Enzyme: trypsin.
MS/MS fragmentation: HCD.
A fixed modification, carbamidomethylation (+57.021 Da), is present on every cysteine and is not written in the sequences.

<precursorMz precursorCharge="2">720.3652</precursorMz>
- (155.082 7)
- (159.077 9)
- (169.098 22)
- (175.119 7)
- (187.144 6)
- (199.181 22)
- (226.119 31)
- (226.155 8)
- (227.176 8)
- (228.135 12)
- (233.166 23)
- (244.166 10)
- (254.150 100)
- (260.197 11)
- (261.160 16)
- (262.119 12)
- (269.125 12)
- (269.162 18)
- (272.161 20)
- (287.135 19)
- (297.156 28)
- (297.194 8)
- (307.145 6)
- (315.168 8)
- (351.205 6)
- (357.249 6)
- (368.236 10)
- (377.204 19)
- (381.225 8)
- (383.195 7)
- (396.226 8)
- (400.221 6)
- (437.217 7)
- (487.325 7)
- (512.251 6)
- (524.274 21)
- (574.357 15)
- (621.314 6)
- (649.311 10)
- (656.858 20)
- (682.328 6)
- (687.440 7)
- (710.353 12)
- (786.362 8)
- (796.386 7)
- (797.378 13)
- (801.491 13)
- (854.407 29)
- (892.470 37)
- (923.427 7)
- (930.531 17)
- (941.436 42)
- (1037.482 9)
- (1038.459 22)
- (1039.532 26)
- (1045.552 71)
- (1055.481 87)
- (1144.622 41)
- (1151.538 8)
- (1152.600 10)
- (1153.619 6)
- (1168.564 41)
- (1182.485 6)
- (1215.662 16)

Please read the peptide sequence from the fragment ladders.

Neutral precursor mass: 1438.716 Da, from m/z 720.3652 at charge 2+.

Take water plus a proton (19.018) as the start and read the y series from the C-terminus:
y 377.204: +358.186 = unidentified residues
y 524.274: +147.070 = F
y 710.353: +186.079 = W
y 797.378: +87.025 = S
y 854.407: +57.029 = G
y 941.436: +87.029 = S
y 1055.481: +114.045 = N
y 1168.564: +113.083 = L/I
From: last y ion; to: whole peptide (MH+); difference: 271.16 = unidentified residues

Start at 1.007 (a proton) and follow the b series from the N-terminus:
b2 159.077: +158.070 = a gap that may be A + S, or G + T (this step gives no order)
b3 272.161: +113.084 = L/I

Partial sequence: [158.070]LLNSGSWF[358.186]. Mass does not tell L from I, so L stands for either.

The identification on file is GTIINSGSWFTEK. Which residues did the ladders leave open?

158.070: GT, 158.069 by calculation
358.186: TEK, 358.185 by calculation
The whole peptide comes to 1438.709 Da, against 1438.716 measured.

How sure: 99%
Peak labels: y3 377.204, y4 524.274, y5 710.353, y6 797.378, y7 854.407, y8 941.436, y9 1055.481, y10 1168.564, b2 159.077, b3 272.161, y8-H2O 923.427, y9-NH3 1038.459, y10-NH3 1151.538, b3-H2O 254.150, a3 244.166, INS internal 315.168
Probable co-eluting peptide: AGPAVDENISNILK (2+), giving b3 226.119, y2 260.197, b4 297.156, b5 396.226, y4 487.325, y5 574.357, y6 687.440, y8 930.531, y9 1045.552, y10 1144.622, y11 1215.662